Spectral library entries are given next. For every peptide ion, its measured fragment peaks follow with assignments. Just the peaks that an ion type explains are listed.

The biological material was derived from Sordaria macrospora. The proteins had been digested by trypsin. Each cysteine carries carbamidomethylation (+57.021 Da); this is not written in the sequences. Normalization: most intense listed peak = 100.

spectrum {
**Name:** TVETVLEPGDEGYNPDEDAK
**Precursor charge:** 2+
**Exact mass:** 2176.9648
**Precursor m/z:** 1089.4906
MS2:
[173.129]=6 [a2]
[201.124]=9 [b2]
[213.087]=4 [int. PD]
[312.155]=7 [b3-H2O]
[330.165]=8 [b3]
[413.203]=14 [b4-H2O]
[431.213]=7 [b4]
[443.248]=3 [int. ETVL]
[512.271]=14 [b5-H2O]
[530.280]=4 [b5]
[625.355]=8 [b6-H2O]
[674.297]=18 [y6]
[703.787]=4 [y13^2]
[754.396]=5 [b7-H2O]
[788.342]=7 [y7]
[1008.427]=7 [y9]
[1137.465]=7 [y10]
[1252.499]=3 [y11]
[1309.515]=6 [y12]
[1388.561]=5 [y13-H2O]
[1406.568]=100 [y13]
[1517.604]=8 [y14-H2O]
[1535.614]=11 [y14]
[1648.694]=17 [y15]
}
Estimated confidence: very strong, 99%

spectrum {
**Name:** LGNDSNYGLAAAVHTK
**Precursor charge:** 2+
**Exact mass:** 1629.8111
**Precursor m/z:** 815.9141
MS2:
[171.113]=9 [b2]
[230.077]=8 [int. ND]
[239.114]=12 [int. HT]
[248.161]=15 [y2]
[285.156]=10 [b3]
[367.208]=18 [y3-H2O]
[385.218]=55 [y3]
[400.183]=20 [b4]
[484.289]=19 [y4]
[555.325]=22 [y5]
[584.229]=8 [b6-NH3]
[626.363]=26 [y6]
[697.399]=46 [y7]
[747.292]=7 [b7-NH3]
[804.315]=8 [b8-NH3]
[810.482]=18 [y8]
[849.496]=15 [y9-H2O]
[867.505]=100 [y9]
[1030.569]=47 [y10]
[1144.611]=27 [y11]
[1231.644]=25 [y12]
[1346.679]=14 [y13]
}
Estimated confidence: very strong, 99%

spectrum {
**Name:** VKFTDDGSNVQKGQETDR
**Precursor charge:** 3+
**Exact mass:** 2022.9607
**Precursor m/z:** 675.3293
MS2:
[228.171]=25 [b2]
[249.123]=3 [int. FT]
[375.239]=12 [b3]
[391.194]=9 [y3]
[520.233]=6 [y4]
[648.292]=7 [y5]
[659.818]=13 [y12^2]
[660.325]=22 [b12^2]
[705.316]=100 [y6]
[774.851]=8 [y14^2]
[825.367]=19 [y15^2]
[833.417]=35 [y7]
[898.904]=57 [y16^2]
[944.433]=5 [y8-NH3]
[961.467]=45 [y8]
[1060.517]=7 [y9]
[1433.656]=25 [y13]
[1778.781]=14 [y16-H2O]
[1779.784]=31 [y16-NH3]
}
Estimated confidence: very strong, 99%

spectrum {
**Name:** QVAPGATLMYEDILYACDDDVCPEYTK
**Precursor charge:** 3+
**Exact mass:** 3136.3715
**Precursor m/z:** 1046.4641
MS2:
[227.102]=9 [int. PE]
[228.133]=12 [b2]
[248.161]=20 [y2]
[299.171]=18 [b3]
[387.134]=8 [int. CPE]
[390.167]=9 [y6-H2O^2]
[408.139]=18 [int. YED]
[411.224]=22 [y3]
[506.118]=11 [int. CDDD]
[571.290]=8 [int. PGATLM]
[637.318]=100 [y5]
[738.414]=16 [b8]
[780.324]=8 [y6-NH3]
[797.349]=56 [y6]
[869.454]=31 [b9]
[896.410]=15 [y7]
[1011.439]=10 [y8]
[1032.503]=10 [b10]
[1126.470]=11 [y9]
[1241.490]=28 [y10]
[1258.570]=9 [b12-H2O]
[1276.594]=23 [b12]
[1384.495]=8 [y11-NH3]
[1389.681]=8 [b13]
[1390.675]=14 [b13 M+1]
[1401.534]=39 [y11]
[1472.573]=23 [y12]
[1635.624]=28 [y13]
}
Estimated confidence: very strong, 99%

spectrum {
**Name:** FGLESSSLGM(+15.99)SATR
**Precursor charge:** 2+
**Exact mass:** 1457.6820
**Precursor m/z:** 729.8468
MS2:
[104.053]=14 [imm. M]
[120.081]=32 [imm. F]
[143.118]=16 [int. GL-CO]
[171.112]=20 [int. GL]
[205.097]=40 [b2]
[243.134]=16 [int. LE]
[258.145]=12 [int. SLG]
[300.154]=13 [int. GLE]
[318.181]=29 [b3]
[434.239]=15 [y4]
[447.224]=17 [b4]
[574.297]=38 [y6-CH4SO]
[638.293]=69 [y6]
[647.307]=18 [y13-H2O^2]
[687.376]=15 [y7-CH4SO]
[751.378]=22 [y7]
[774.408]=25 [y8-CH4SO]
[838.409]=45 [y8]
[861.443]=38 [y9-CH4SO]
[925.442]=50 [y9]
[948.474]=73 [y10-CH4SO]
[1012.472]=100 [y10]
[1077.519]=35 [y11-CH4SO]
[1141.513]=51 [y11]
}
Estimated confidence: very strong, 99%

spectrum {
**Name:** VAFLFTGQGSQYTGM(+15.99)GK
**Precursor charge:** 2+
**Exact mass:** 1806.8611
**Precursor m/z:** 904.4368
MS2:
[171.112]=24 [b2]
[204.134]=14 [y2]
[318.181]=100 [b3]
[332.195]=22 [int. AFL]
[344.193]=13 [y4-CH4SO]
[403.268]=14 [a4]
[408.185]=22 [y4]
[431.267]=18 [b4]
[445.240]=11 [y5-CH4SO]
[509.238]=29 [y5]
[672.300]=24 [y6]
[880.412]=25 [y9-CH4SO]
[944.415]=44 [y9]
[1065.496]=35 [y11-CH4SO]
[1129.490]=60 [y11]
[1166.539]=33 [y12-CH4SO]
[1230.541]=52 [y12]
[1313.613]=26 [y13-CH4SO]
[1377.606]=27 [y13]
[1378.609]=30 [y13 M+1]
}
Estimated confidence: very strong, 99%